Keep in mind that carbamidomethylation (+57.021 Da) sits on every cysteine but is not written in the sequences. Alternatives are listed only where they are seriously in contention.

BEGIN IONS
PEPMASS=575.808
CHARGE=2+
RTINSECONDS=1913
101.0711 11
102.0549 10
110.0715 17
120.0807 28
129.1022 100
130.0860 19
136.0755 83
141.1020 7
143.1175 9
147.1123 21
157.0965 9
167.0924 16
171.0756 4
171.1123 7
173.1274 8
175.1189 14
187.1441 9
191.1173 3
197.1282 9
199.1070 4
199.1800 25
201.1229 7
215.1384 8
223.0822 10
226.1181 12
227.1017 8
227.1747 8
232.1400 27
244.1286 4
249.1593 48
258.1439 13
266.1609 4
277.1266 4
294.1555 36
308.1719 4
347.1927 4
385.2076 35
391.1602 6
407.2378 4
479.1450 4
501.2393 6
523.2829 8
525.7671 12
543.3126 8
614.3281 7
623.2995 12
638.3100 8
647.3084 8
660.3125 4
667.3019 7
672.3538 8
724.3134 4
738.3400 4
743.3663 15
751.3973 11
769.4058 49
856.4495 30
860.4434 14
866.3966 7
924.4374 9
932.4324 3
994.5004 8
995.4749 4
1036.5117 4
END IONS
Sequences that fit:
- GVDKLDFTQK | high
Modified residues: none; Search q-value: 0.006; Order not fixed by the main ion series: G1-V2, D3-K4, F7-Q9
What each peak is:
mz,ion
101.0711,immonium Q
120.0807,immonium F
129.1022,a2
130.0860,y1-NH3
147.1123,y1
157.0965,b2
244.1286,a3
258.1439,y2-NH3
523.2829,y4
638.3100,y5
751.3973,y6

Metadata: Enzyme used for proteolysis: trypsin. For these measurements the instrument was Q Exactive HF and fragmentation was done by HCD.